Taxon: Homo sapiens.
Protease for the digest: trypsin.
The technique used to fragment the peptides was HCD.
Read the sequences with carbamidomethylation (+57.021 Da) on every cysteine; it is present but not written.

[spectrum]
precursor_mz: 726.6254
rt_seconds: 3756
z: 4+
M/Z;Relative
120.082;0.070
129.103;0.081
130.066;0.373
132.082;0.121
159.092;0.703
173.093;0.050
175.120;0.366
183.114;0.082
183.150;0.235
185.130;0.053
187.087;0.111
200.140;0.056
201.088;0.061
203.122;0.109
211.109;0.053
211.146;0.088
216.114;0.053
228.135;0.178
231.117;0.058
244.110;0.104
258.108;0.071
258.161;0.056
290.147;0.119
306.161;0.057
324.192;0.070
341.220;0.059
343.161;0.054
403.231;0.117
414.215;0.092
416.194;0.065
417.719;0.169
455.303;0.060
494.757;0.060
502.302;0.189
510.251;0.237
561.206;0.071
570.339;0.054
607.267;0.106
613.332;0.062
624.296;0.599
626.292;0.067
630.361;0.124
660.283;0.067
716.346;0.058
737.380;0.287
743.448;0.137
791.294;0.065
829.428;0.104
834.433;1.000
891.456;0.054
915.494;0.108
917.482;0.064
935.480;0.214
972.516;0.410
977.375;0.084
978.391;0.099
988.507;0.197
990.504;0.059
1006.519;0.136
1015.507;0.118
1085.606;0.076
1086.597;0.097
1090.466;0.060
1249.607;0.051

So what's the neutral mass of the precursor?
The neutral mass is 2902.472 Da, from (m/z − 1.00728) × 4.

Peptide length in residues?
25 residues.

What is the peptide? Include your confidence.
- INKVDMQWVQVLAEGWATPLNGFMR (99%)

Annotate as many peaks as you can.
120.082 imm. F; 159.092 imm. W; 173.093 internal-AT; 175.120 y1; 183.150 internal-PL-CO; 185.130 internal-LA; 200.140 a2; 201.088 internal-AE; 211.109 b2-NH3; 211.146 internal-PL; 216.114 internal-GW-CO; 228.135 b2; 244.110 internal-GW; 258.108 internal-AEG; 306.161 y2; 341.220 internal-QVL; 414.215 internal-QWV; 416.194 internal-GWAT; 417.719 y7(2+); 455.303 b4; 494.757 y9-H2O(2+); 510.251 y4; 607.267 y5-NH3; 624.296 y5; 716.346 y13-H2O(2+); 737.380 y6; 829.428 b7; 834.433 y7; 935.480 y8; 988.507 y9-H2O; 1006.519 y9; 1015.507 b8

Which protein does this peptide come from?
Bifunctional 3'-phosphoadenosine 5'-phosphosulfate synthase 1 (PAPSS1, O43252), residues 259 to 283.